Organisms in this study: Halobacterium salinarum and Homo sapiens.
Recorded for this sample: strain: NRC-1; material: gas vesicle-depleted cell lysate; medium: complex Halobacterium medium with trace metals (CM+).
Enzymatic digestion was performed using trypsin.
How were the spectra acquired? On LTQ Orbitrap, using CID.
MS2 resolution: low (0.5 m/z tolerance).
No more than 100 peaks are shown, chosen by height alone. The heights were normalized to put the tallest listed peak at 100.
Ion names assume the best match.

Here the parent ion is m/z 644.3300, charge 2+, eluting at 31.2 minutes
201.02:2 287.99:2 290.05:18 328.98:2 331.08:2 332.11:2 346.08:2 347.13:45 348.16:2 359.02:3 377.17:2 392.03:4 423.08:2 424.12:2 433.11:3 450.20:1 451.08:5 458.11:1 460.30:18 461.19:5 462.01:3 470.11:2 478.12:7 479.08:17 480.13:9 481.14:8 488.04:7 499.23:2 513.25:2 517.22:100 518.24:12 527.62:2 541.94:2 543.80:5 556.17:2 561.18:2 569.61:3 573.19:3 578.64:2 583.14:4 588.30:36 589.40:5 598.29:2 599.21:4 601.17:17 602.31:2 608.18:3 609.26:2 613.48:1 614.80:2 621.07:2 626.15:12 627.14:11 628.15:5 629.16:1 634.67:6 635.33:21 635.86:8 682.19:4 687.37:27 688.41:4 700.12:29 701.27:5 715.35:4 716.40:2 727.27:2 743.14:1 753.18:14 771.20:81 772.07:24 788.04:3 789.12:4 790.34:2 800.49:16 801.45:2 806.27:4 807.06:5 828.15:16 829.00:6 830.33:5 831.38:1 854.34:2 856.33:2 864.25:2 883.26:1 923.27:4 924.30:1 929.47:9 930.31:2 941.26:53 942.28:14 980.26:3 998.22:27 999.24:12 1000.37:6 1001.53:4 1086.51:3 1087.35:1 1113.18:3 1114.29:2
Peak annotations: y2 +DR at 290.05; y3 +G at 347.13; y4 +I at 460.30; y5 +G at 517.22; y6 +A at 588.30; y7 +V at 687.37; y8 +I at 800.49; y9 +E at 929.47; b4 at 359.02; b5 +E at 488.04; b6 +I at 601.17; b7 +V at 700.12; b8 +A at 771.20; b9 +G at 828.15; b10 +I at 941.26; b11 +G at 998.22; y5-H2O at 499.23; b6-H2O at 583.14; b7-H2O at 682.19; b8-H2O at 753.18; b10-H2O at 923.27; a4 at 331.08; p-H2O(2+) at 635.33; y4+i at 461.19; y5+i at 518.24; y6+i at 589.40; b6+i at 602.31; y7+i at 688.41; b7+i at 701.27; b8+i at 772.07; y8+i at 801.45; b9+i at 829.00; b10-H2O+i at 924.30; y9+i at 930.31; b10+i at 942.28; b11+i at 999.24
Peptide: DTAAEIVAGIGDR
Assignment confidence: 0.99
Chemical formula: C53H90N16O21; Calculated mass: 1286.6466 Da; Bond coverage: 8 of 12; Observed mass: 1286.645 Da; Stretches of unproven order: D1-A4, D12-R13